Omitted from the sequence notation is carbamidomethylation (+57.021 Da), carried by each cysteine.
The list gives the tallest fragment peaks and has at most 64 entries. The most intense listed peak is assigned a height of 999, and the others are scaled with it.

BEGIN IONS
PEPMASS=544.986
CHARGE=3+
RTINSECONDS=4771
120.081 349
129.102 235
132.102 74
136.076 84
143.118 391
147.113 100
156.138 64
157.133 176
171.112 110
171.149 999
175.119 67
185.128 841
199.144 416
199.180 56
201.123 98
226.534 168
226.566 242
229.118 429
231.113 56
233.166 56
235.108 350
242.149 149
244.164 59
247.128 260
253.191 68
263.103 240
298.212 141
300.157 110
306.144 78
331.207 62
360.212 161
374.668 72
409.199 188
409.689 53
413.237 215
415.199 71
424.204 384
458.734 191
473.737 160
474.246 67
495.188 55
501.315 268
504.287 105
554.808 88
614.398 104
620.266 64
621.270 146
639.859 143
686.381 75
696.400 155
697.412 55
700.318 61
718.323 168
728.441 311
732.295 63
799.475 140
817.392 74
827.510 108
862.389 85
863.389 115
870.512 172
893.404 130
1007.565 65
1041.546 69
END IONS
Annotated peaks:
129.102  y1-H2O
147.113  y1
242.149  b3
244.164  y2
504.287  y10²⁺
554.808  y11²⁺
639.859  y13²⁺
686.381  y7
696.400  y14²⁺
799.475  y8
870.512  y9
1007.565  y10
What it could be:
1. AGILGLTHALANSLGPK, probability 0.90
Elemental formula: C73H125N21O21; Calculated monoisotopic mass: 1631.9359 Da; Intensity explained: 14%; Bond coverage: 9 of 16; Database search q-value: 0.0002; Taxon: Fervidobacterium pennivorans

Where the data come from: Organism of origin: Fervidobacterium pennivorans DSM 9078. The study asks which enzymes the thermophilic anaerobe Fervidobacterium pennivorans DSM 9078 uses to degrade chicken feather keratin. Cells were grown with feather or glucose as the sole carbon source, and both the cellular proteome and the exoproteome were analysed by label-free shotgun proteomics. Conditions of this sample: strain: DSM 9078; genome: CP003260. The sample was digested using trypsin. Note that the instrument was Orbitrap Exploris 480.